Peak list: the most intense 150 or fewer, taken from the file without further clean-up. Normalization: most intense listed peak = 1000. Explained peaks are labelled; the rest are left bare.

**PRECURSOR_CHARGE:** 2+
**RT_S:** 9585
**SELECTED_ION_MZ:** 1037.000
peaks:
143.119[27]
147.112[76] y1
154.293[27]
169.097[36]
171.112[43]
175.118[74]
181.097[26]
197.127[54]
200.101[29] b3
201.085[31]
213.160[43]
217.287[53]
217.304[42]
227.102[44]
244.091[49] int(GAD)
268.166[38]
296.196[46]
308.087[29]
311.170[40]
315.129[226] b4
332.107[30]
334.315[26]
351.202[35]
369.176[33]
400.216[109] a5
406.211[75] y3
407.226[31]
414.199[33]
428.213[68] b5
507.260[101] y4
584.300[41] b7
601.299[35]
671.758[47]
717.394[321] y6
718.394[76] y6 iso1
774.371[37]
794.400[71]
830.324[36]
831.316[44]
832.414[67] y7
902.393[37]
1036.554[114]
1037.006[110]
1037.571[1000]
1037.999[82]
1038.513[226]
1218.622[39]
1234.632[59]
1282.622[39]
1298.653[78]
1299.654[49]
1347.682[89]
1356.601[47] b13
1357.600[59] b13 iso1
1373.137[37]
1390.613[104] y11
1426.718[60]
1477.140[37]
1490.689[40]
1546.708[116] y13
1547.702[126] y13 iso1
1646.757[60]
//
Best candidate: AGADIVGVNC[+57.0215]HFDPLTC[+57.0215]VK, near certain
Cleavages seen: 11 of 18 | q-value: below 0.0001 | Source protein: Betaine--homocysteine S-methyltransferase 1 (bhmt, Q32LQ4) | Location: 203-221 | Organism: Danio rerio | Residues whose order the peaks leave open: A1-A3, N9-F12, P14-L15, C17-V18

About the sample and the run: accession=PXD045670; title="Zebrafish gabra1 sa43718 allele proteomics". Sample source (organism): Danio rerio. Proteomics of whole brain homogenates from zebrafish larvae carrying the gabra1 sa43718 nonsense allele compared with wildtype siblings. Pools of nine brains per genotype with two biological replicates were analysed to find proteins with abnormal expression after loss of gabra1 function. Experimental condition: material: whole brain homogenate. Peptides were produced with trypsin as the protease. Spectra were acquired on Q Exactive.